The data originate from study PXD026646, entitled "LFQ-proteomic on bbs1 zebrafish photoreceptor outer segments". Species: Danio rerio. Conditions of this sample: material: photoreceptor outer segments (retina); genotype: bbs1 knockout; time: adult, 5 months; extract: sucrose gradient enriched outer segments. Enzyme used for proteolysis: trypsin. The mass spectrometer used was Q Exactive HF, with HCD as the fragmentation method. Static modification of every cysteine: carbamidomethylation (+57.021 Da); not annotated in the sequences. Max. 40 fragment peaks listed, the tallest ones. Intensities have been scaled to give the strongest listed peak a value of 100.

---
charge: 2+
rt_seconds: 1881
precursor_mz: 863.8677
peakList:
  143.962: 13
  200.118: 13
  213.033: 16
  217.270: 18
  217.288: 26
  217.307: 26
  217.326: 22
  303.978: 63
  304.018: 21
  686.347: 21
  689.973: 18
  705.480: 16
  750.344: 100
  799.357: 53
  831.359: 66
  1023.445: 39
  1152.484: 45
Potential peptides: {"MSENLESADPSM[Oxidation]TGNK": "60%"}
Measured neutral mass: 1725.721 Da
Matched peaks: 750.344 is y7, 1152.484 is y11, 1023.445 is y10, 686.347 is y7-CH4SO